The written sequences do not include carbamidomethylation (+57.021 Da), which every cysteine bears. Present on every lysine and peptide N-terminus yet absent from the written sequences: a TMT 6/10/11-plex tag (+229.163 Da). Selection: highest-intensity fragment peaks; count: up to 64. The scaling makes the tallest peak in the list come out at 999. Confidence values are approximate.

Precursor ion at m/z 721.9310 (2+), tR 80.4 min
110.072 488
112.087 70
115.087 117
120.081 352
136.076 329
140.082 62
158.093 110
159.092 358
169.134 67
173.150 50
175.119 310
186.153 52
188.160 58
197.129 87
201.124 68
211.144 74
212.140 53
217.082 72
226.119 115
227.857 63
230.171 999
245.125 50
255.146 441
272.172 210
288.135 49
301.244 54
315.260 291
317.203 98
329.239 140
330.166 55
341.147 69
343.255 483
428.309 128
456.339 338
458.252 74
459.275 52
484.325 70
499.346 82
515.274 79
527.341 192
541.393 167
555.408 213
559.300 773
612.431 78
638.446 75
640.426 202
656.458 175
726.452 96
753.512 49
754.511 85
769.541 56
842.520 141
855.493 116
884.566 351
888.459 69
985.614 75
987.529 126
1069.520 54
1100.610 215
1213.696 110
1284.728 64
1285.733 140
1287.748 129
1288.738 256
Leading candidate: IIVTIDTWPR
Estimated confidence: 0.99
Elemental formula: C65[13C]4H112N15[15N]O17; Theoretical neutral mass: 1441.8496 Da; Bonds covered: 9 of 9; Precursor neutral mass: 1441.847 Da; Order not fixed by the main ion series: none
Marked peaks: 112.09 [imm(R-NH3)]; 158.09 [y1-NH3]; 159.09 [imm(W)]; 175.12 [y1]; 201.12 [internal-VT]; 217.08 [internal-DT]; 230.17 [intact tag]; 255.15 [y2-NH3]; 272.17 [y2]; 288.14 [internal-TW]; 315.26 [a1]; 330.17 [internal-TID]; 343.26 [b1]; 456.34 [b2]; 458.25 [y3]; 555.41 [b3]; 559.30 [y4]; 638.45 [b4-H2O]; 656.46 [b4]; 769.54 [b5]; 884.57 [b6]; 888.46 [y7]; 985.61 [b7]; 987.53 [y8]; 1100.61 [y9]

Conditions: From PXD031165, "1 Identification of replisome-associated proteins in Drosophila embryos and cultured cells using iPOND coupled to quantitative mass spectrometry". Biological source: Drosophila melanogaster. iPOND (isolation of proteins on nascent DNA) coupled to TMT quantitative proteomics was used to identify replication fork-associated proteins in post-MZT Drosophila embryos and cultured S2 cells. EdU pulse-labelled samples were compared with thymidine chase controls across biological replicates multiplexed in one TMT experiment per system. Sample details: extract: iPOND streptavidin pull-down of EdU-labelled nascent chromatin; multiplexed conditions: EdU pulse and thymidine chase replicates. Protein digestion was performed with trypsin. Precursor fragmentation: HCD.